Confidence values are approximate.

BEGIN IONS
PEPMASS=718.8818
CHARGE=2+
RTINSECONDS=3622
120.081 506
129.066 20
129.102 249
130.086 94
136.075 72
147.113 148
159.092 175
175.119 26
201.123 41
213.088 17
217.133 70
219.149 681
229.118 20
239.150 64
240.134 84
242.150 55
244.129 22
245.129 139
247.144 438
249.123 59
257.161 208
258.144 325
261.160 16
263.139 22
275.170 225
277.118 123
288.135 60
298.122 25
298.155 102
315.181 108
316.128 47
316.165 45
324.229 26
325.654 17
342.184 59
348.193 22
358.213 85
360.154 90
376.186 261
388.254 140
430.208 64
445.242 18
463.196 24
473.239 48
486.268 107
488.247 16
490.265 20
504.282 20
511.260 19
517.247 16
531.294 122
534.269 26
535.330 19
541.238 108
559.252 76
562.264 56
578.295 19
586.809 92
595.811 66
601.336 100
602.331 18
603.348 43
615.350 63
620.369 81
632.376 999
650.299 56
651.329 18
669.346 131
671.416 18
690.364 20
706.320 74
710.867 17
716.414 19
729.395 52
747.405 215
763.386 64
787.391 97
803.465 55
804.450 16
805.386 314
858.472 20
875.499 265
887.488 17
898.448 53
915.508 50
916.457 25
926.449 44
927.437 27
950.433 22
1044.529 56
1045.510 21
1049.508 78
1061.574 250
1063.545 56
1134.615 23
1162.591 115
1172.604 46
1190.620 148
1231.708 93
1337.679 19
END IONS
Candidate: VFEWKDPFIQK
Confidence: 0.99
Mods: none | Error: -0.7 ppm | Explained intensity: 80% | Backbone bonds with an ion: 10 of 10 | Protein: Proton-activated chloride channel (PACC1, Q9H813) | Observed mass: 1435.749 Da | Order not shown by the fragments: none
Peaks accounted for:
120.081 imm(F)
129.102 y1-H2O
130.086 y1-NH3
147.113 y1
159.092 imm(W)
213.088 DP internal
217.133 PF-CO internal
219.149 a2
242.150 IQ internal
244.129 KD internal
245.129 PF internal
247.144 b2
249.123 FE-CO internal
257.161 y2-H2O
258.144 y2-NH3
261.160 FI internal
275.170 y2
277.118 FE internal
288.135 EW-CO internal
315.181 WK internal
316.128 EW internal
348.193 a3
358.213 PFI internal
360.154 DPF internal
376.186 b3
388.254 y3
430.208 WKD internal
463.196 FEW internal
473.239 DPFI internal
486.268 PFIQ internal
488.247 KDPF internal
531.294 y8²⁺
534.269 a4
535.330 y4
559.252 EWKD internal
562.264 b4
586.809 y9-H2O²⁺
595.811 y9²⁺
615.350 y5-NH3
632.376 y5
669.346 y10²⁺
690.364 b5
729.395 y6-H2O
747.405 y6
805.386 b6
858.472 y7-NH3
875.499 y7
1049.508 b8
1061.574 y8
1162.591 b9
1172.604 y9-H2O
1190.620 y9
1337.679 y10

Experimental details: The biological material was derived from Homo sapiens. Tandem mass spectra were obtained by HCD.